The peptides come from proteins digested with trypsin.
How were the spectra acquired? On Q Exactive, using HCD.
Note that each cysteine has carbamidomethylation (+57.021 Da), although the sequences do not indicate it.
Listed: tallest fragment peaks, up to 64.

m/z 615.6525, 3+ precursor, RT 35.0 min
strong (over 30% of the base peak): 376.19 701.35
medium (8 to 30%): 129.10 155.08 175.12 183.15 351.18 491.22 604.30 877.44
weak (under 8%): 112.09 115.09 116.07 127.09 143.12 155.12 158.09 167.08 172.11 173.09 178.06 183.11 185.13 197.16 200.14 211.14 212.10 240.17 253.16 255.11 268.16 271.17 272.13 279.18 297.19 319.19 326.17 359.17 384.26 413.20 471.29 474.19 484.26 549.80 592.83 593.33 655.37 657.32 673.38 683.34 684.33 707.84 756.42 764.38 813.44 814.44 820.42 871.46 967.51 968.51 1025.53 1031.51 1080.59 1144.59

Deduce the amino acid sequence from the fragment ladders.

For precursor m/z 615.6525 and charge 3+: neutral mass 1843.936 Da.

Reading the y ions from the C-terminus, with water plus a proton (19.018) as the start:
y1 175.12: +156.10 = R
y3 376.19: +201.07 = a gap (could be N + S, in either order)
y4 491.22: +115.03 = D
y5 604.30: +113.08 = L/I
y6 701.35: +97.05 = P
y7 814.44: +113.09 = L/I
y8 871.46: +57.02 = G
y9 968.51: +97.05 = P
y10 1025.53: +57.02 = G
From the end of the y ladder to the whole peptide (MH+): 819.41 = an open gap

b ladder (N-terminus first), start = proton (1.007):
b2 200.14: +199.13 = a gap (could be A + K, in either order)
b3 271.17: +71.03 = A
b4 384.26: +113.09 = L/I
b5 471.29: +87.03 = S
b7 673.38: +202.09 = a gap (could be A + M, or T + T, in either order)
b8 820.42: +147.04 = M(+15.99)
b9 877.44: +57.02 = G
b11 1031.51: +154.07 = a gap (could be G + P, in either order)
b12 1144.59: +113.08 = L/I

Putting the steps together: <199.13>ALS<202.09>M[+15.9949]GPGLPLD<201.07>R. This is not a full sequence. Any L could be I.

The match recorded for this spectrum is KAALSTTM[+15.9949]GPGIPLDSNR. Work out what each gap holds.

199.13 = KA (calculated 199.132)
202.09 = TT (calculated 202.095)
201.07 = SN (calculated 201.075)
Total: 1843.946 Da calculated, 1843.936 Da from the precursor.

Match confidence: 99%
Peak assignments: 112.09 = immonium R-NH3, 127.09 = b3-H2O^2, 155.08 = internal-GP, 158.09 = y1-NH3, 175.12 = y1, 183.11 = b2-NH3, 183.15 = internal-IP-CO, 185.13 = internal-AL, 200.14 = b2, 211.14 = internal-IP, 212.10 = internal-GPG, 253.16 = b3-H2O, 268.16 = internal-PGI, 271.17 = b3, 272.13 = y2-NH3, 326.17 = internal-PLD, 351.18 = y6^2, 376.19 = y3, 384.26 = b4, 413.20 = internal-PLDS, 471.29 = b5, 474.19 = y4-NH3, 491.22 = y4, 604.30 = y5, 655.37 = b7-H2O, 673.38 = b7, 683.34 = y6-H2O, 684.33 = y6-NH3, 701.35 = y6, 756.42 = b8-CH4SO, 813.44 = b9-CH4SO, 814.44 = y7, 820.42 = b8, 871.46 = y8, 877.44 = b9, 967.51 = b11-CH4SO, 968.51 = y9, 1025.53 = y10, 1031.51 = b11, 1080.59 = b12-CH4SO, 1144.59 = b12